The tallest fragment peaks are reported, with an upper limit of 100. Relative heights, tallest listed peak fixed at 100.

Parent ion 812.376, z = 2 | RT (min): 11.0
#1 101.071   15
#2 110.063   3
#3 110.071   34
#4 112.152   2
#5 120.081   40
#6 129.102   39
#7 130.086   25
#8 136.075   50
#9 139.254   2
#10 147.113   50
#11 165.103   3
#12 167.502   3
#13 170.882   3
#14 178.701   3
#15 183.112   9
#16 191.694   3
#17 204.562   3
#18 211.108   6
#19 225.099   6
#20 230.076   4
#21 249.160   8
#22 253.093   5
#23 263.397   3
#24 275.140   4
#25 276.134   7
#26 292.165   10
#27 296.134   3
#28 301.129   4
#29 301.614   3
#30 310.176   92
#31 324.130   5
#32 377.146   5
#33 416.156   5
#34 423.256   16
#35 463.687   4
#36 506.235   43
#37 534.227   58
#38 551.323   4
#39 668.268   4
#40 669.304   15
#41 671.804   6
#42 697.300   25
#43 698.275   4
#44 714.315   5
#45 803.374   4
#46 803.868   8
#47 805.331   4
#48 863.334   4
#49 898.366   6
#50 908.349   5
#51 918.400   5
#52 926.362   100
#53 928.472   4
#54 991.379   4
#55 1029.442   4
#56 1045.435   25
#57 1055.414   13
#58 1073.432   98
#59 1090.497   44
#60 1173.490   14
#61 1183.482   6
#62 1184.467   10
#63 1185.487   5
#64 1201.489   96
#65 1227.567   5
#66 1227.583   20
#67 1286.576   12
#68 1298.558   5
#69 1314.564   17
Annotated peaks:
y1 +K 147.11
y2 +Y 310.18
y3 +I 423.26
y4 +Q 551.32
y9 1227.58
y10++ +D 671.80
b2 +[Gln->pyro-Glu]-QV 211.11
b5 +ADH 534.23
b6 +Y 697.30
b8 +DN 926.36
b8++ 463.69
b9 +F 1073.43
b10 +Q 1201.49
b11 +I 1314.56
y1-H2O 129.10
y1-NH3 130.09
y2-H2O 292.17
b8-H2O 908.35
b9-H2O 1055.41
b10-H2O 1183.48
b10-NH3 1184.47
a2 183.11
a5 506.24
a8 898.37
a9 1045.44
a10 1173.49
a11 1286.58
precursor-H2O++ 803.37
precursor-NH3++ 803.87
int. DH-CO 225.10
int. DN 230.08
int. DH 253.09
int. FQ 276.13
int. HY 301.13
int. ADH 324.13
int. DNF 377.15
int. DHY 416.16
Q immonium 101.07
H immonium 110.07
F immonium 120.08
Y immonium 136.08
Sequence: [Gln->pyro-Glu]-QVADHYDNFQIYK 0.99
Mods: cyclisation to pyroglutamate on the N-terminus
Share of listed intensity explained: 86%
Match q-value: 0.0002

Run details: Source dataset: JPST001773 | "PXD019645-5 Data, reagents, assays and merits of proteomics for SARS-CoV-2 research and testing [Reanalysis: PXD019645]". Digestion of the proteins employed trypsin. Analysis was carried out on Orbitrap Fusion Lumos.